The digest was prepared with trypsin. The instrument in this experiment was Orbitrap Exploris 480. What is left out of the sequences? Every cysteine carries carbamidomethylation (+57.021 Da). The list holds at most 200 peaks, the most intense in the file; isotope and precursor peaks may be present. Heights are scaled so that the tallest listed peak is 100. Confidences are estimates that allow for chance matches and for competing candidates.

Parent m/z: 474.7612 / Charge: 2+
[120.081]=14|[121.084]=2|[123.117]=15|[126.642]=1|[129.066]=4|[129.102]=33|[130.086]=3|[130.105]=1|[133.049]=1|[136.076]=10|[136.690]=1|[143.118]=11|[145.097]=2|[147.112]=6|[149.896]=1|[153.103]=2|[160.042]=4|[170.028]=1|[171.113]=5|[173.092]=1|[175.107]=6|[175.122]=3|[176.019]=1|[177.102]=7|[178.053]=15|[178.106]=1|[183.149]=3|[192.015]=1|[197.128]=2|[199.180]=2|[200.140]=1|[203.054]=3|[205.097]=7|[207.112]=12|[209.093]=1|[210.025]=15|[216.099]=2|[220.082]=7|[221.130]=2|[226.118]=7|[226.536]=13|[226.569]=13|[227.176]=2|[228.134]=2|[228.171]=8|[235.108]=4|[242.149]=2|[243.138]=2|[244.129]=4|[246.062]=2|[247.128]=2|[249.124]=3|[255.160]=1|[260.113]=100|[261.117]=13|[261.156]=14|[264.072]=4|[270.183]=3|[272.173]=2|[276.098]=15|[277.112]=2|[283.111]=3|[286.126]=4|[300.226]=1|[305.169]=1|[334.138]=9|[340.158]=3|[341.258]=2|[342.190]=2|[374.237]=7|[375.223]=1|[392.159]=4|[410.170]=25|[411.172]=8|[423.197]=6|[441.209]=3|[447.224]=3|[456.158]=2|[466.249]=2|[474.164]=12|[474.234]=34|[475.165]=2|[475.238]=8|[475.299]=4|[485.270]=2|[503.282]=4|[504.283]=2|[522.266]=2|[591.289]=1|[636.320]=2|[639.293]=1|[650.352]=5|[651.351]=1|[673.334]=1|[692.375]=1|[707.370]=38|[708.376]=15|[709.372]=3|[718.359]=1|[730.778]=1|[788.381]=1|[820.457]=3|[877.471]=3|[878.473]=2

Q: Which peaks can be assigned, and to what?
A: {"147.112": "y1", "261.156": "y2", "374.237": "y3", "503.282": "y4", "650.352": "y5", "707.370": "y6", "820.457": "y7", "877.471": "y8", "129.066": "b2", "242.149": "b3", "129.102": "y1-18", "130.086": "y1-17", "244.129": "y2-17", "485.270": "y4-18", "243.138": "y4-18(2+)", "466.249": "p-17(2+)", "228.134": "internal GIG", "334.138": "internal GFE", "447.224": "internal IGFE", "120.081": "F immonium", "121.084": "F immonium isotope", "130.105": "y1-18 isotope", "504.283": "y4 isotope", "651.351": "y5 isotope", "708.376": "y6 isotope", "878.473": "y8 isotope"}

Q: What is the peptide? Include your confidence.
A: AGIGFELNK
Probability: 99%
Also possible: none